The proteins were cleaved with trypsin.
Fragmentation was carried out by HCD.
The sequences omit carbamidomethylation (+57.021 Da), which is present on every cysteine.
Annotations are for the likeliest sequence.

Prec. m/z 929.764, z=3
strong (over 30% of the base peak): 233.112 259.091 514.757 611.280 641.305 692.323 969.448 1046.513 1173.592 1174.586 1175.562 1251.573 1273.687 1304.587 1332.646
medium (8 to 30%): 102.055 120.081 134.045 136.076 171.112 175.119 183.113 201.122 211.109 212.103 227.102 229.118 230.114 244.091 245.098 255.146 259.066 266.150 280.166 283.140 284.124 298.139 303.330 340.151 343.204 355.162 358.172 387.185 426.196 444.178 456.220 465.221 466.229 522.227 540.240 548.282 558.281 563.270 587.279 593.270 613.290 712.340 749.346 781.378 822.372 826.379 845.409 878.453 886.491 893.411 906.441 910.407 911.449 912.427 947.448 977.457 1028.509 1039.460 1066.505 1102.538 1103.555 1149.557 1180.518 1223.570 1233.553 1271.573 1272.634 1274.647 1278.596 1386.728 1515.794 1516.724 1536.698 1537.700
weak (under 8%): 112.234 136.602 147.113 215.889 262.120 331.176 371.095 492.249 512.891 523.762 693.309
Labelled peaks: 134.045: y1, 233.112: y2, 1271.573: y12, 1536.698: y15, 283.140: b4, 540.240: b7, 611.280: b8, 822.372: b11, 969.448: b12, 1066.505: b13, 1180.518: b15, 1251.573: b16, 1516.724: b19, 522.227: b7-H2O, 593.270: b8-H2O, 1233.553: b16-H2O, 255.146: a4, 212.103: internal PGG, 262.120: internal GGF, 266.150: internal APP, 284.124: internal PEG, 298.139: internal APE, 355.162: internal GAPE, 426.196: internal PEGAA, 466.229: internal PAPEA, 492.249: internal PPAPE, 102.055: imm. E, 120.081: imm. F, 1537.700: y15 iso1
Matches:
#1 GGAPEGAAPGGFPGGAPPAPEAEGPTVEEVD: 0.90
Mods: none
Elemental formula: C121H179N31O45
Share of listed intensity explained: 34%
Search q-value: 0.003
Observed mass: 2786.270 Da
Specificity: one end was not made by the enzyme